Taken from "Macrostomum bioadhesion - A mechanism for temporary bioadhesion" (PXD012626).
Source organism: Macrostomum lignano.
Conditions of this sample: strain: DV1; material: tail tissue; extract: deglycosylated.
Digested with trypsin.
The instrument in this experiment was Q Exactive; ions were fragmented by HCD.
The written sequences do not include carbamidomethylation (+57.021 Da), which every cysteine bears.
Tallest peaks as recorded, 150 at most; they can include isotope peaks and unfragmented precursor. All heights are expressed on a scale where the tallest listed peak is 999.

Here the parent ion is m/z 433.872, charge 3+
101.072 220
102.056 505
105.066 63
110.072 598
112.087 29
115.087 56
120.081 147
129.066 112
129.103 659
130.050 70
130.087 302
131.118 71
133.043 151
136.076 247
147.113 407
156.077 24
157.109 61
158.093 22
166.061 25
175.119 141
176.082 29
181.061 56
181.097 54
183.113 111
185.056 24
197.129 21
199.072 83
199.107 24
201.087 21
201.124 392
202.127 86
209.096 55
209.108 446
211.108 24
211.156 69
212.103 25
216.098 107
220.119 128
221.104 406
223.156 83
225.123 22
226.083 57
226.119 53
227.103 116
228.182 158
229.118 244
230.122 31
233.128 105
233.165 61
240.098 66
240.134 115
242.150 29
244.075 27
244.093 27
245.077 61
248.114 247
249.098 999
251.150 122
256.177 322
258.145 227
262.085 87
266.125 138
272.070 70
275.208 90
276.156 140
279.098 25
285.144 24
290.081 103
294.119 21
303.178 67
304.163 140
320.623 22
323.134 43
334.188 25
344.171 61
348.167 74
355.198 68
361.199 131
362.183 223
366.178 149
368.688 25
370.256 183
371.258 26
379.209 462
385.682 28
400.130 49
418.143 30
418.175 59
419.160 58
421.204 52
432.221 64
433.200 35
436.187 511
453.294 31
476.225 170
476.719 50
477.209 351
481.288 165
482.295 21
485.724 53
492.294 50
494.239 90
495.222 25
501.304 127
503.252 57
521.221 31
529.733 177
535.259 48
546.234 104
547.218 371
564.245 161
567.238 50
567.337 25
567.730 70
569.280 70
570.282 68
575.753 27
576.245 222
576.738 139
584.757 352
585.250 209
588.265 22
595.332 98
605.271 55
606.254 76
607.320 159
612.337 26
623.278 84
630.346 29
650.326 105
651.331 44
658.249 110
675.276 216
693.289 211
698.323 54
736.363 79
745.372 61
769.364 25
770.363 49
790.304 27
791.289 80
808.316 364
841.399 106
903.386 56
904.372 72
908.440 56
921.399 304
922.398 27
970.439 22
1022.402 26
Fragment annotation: y1+ = 147.113, y2+ = 276.156, y3+ = 436.187, y4+ = 564.245, y5+ = 693.289, y6+ = 808.316, y7+ = 921.399, y8++ = 529.733, b2+ = 242.150, b3+ = 379.209, b4+ = 492.294, b5+ = 607.320, b5++ = 304.163, b6+ = 736.363, b6++ = 368.688, y1-H2O+ = 129.103, y1-NH3+ = 130.087, y2-H2O+ = 258.145, y3-H2O+ = 418.175, y3-NH3+ = 419.160, y4-H2O+ = 546.234, y4-NH3+ = 547.218, y5-H2O+ = 675.276, y6-H2O+ = 790.304, y6-NH3+ = 791.289, y7-H2O+ = 903.386, y7-NH3+ = 904.372, y8-NH3++ = 521.221, y9-H2O++ = 584.757, y9-NH3++ = 585.250, b2-NH3+ = 225.123, b3-H2O+ = 361.199, b3-NH3+ = 362.183, int HLD = 366.178, int EQC-H2O = 400.130, int EQC = 418.143, int QHLD = 494.239, int HLDE = 495.222, imm(Q) = 101.072, imm(E) = 102.056, imm(H) = 110.072, imm(C(cam)) = 133.043, y7+ M+1 = 922.398
Proposed peptide: LQHLDEQCEK
Match confidence: confident, 99%
Modified residues: only the fixed ones | Formula: C53H86N16O20S | Monoisotopic mass: 1298.5925 Da | Share of listed intensity explained: 45% | Observed mass: 1298.594 Da | Order not fixed by the main ion series: L1-Q2
Apparently also in the isolation window: VEVEAAEHEQR, 3+, precursor 432.88. Ions: y1+ = 175.119, b2+ = 229.118, y2+ = 303.178, y3+ = 432.221, y4+ = 569.280, y5+ = 698.323, y6+ = 769.364